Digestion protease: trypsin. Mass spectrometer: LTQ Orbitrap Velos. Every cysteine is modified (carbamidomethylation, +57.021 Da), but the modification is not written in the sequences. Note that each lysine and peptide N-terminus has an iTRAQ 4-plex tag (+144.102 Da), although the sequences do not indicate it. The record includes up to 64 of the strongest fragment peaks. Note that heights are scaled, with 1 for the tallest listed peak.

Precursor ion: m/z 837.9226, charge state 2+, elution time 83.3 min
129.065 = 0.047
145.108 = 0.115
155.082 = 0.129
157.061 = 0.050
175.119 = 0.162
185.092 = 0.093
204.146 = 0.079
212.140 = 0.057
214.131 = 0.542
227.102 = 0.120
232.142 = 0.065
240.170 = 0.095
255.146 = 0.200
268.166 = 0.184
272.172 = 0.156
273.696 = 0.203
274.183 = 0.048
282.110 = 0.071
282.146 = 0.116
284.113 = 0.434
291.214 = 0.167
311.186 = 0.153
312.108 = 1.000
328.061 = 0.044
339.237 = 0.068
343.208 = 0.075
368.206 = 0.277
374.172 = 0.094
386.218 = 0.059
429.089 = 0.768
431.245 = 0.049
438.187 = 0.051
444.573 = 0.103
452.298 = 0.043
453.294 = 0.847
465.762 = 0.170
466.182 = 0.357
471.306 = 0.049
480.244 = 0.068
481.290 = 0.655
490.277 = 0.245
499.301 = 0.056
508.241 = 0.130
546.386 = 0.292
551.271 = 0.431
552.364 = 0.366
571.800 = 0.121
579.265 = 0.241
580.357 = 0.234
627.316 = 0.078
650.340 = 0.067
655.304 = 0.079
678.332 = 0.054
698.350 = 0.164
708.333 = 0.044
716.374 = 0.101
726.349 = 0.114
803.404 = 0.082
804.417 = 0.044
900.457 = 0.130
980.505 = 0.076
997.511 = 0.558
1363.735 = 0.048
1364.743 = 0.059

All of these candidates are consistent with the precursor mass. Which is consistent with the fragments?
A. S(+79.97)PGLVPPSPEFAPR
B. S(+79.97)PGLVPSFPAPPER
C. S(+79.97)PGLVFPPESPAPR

Option A.

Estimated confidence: 0.99
Matched peaks:
ion	m/z
y1	175.12
y2	272.17
y3	343.21
y4	490.28
y6	716.37
y7	803.40
y8	900.46
y9	997.51
y13	1363.74
b1	312.11
b3	466.18
b4	579.27
b5	678.33
y2-NH3	255.15
b2-H3PO4	311.19
b3-H3PO4	368.21
b4-H3PO4	481.29
b5-H3PO4	580.36
a1	284.11
a3	438.19
a4	551.27
a5	650.34
internal PG	155.08
internal PS	185.09
internal PE	227.10
internal PGL	268.17
internal PPS	282.15
internal PEF	374.17
internal PPSPE	508.24
internal PPSPEF	655.30
intact tag	145.11
y7 iso1	804.42
y13 iso1	1364.74